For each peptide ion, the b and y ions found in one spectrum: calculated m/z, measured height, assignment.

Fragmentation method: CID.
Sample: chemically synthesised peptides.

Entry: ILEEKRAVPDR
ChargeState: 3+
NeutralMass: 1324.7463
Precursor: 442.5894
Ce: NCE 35
# Mass, rel_int, annotation
175.119, 10.0, y1+
227.175, 10.0, b2+
356.218, 2.0, b3+
357.206, 3.0, y6++
387.199, 8.0, y3+
421.254, 27.0, y7++
470.285, 4.0, b8++
485.261, 3.0, b4+
486.267, 14.0, y4+
550.296, 100.0, y9++
557.304, 3.0, y5+
576.325, 26.0, b10++
606.838, 59.0, y10++
713.405, 3.0, y6+
END

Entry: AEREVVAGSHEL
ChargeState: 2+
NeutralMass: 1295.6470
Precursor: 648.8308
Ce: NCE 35
# Mass, rel_int, annotation
357.188, 2.0, b3+
398.203, 6.0, y3+
485.235, 2.0, y4+
486.231, 3.0, b4+
518.762, 31.0, b10++
542.257, 7.0, y5+
548.791, 9.0, y10++
583.283, 100.0, b11++
585.299, 6.0, b5+
613.294, 12.0, y6+
684.367, 15.0, b6+
712.362, 5.0, y7+
755.405, 13.0, b7+
811.431, 1.0, y8+
812.426, 6.0, b8+
899.458, 17.0, b9+
940.473, 1.0, y9+
1036.517, 6.0, b10+
END

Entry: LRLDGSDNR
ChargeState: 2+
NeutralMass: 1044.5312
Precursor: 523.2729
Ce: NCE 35
# Mass, rel_int, annotation
175.119, 3.0, y1+
270.192, 2.0, b2+
289.162, 69.0, y2+
466.731, 1.0, y8++
491.221, 35.0, y4+
498.303, 20.0, b4+
548.242, 17.0, y5+
663.269, 2.0, y6+
757.384, 100.0, b7+
776.353, 6.0, y7+
871.427, 3.0, b8+
END

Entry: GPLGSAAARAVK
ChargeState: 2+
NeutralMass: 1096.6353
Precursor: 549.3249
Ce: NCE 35
# Mass, rel_int, annotation
246.181, 6.0, y2+
268.166, 10.0, b3+
317.218, 6.0, y3+
325.187, 9.0, b4+
343.719, 1.0, y7++
387.235, 3.0, y8++
391.219, 13.0, b9++
412.219, 12.0, b5+
415.746, 58.0, y9++
426.738, 17.0, b10++
472.288, 15.0, y10++
473.319, 13.0, y4+
476.272, 13.0, b11++
483.256, 7.0, b6+
520.814, 26.0, y11++
544.357, 7.0, y5+
615.394, 59.0, y6+
625.330, 2.0, b8+
686.431, 61.0, y7+
773.463, 45.0, y8+
781.432, 12.0, b9+
830.484, 100.0, y9+
852.469, 24.0, b10+
943.568, 24.0, y10+
951.537, 74.0, b11+
END

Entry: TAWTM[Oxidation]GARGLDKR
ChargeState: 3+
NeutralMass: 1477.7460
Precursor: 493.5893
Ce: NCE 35
# Mass, rel_int, annotation
173.092, 6.0, b2+
175.119, 2.0, y1+
303.214, 17.0, y2+
359.171, 2.0, b3+
436.757, 31.0, y8++
460.219, 3.0, b4+
474.721, 1.0, b9++
510.274, 3.0, y9++
560.798, 20.0, y10++
588.777, 10.0, b11++
653.838, 100.0, y11++
689.356, 4.0, y12++
END

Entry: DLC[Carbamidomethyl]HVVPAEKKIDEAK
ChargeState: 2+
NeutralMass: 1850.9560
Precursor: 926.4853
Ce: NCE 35
# Mass, rel_int, annotation
347.193, 4.0, y3+
389.149, 2.0, b3+
462.219, 4.0, y4+
480.772, 2.0, y8++
511.242, 1.0, b9++
526.208, 17.0, b4+
575.304, 4.0, y5+
614.351, 2.0, y11++
625.276, 45.0, b5+
639.337, 1.0, b11++
663.885, 2.0, y12++
695.879, 3.0, b12++
703.398, 6.0, y6+
724.345, 67.0, b6+
732.414, 14.0, y13++
753.393, 5.0, b13++
812.430, 10.0, y14++
817.914, 17.0, b14++
821.397, 3.0, b7+
831.493, 8.0, y7+
853.433, 22.0, b15++
868.972, 32.0, y15++
892.435, 7.0, b8+
960.536, 2.0, y8+
1021.477, 6.0, b9+
1031.573, 2.0, y9+
1128.626, 100.0, y10+
1149.572, 5.0, b10+
1227.694, 42.0, y11+
1277.667, 4.0, b11+
1326.763, 13.0, y12+
1390.751, 2.0, b12+
1463.822, 3.0, y13+
1505.778, 15.0, b13+
1634.821, 2.0, b14+
END

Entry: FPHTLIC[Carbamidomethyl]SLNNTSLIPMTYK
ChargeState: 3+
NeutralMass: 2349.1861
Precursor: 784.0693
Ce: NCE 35
# Mass, rel_int, annotation
310.176, 2.0, y2+
411.224, 3.0, y3+
483.235, 1.0, b4+
527.286, 4.0, y9++
535.279, 3.0, b9++
542.264, 1.0, y4+
584.308, 1.0, y10++
592.300, 8.0, b10++
596.319, 2.0, b5+
639.317, 100.0, y5+
641.329, 12.0, y11++
649.322, 30.0, b11++
697.871, 5.0, y12++
699.845, 35.0, b12++
709.403, 11.0, b6+
741.387, 7.0, y13++
743.361, 17.0, b13++
752.401, 38.0, y6+
799.903, 22.0, b14++
821.402, 7.0, y14++
856.445, 60.0, b15++
865.485, 29.0, y7+
869.434, 5.0, b7+
877.944, 3.0, y15++
904.972, 1.0, b16++
952.517, 44.0, y8+
956.466, 3.0, b8+
970.492, 6.0, b17++
1021.016, 4.0, b18++
1053.565, 17.0, y9+
1069.550, 10.0, b9+
1102.066, 3.0, y19++
1167.608, 10.0, y10+
1183.593, 5.0, b10+
1281.651, 4.0, y11+
1297.636, 1.0, b11+
END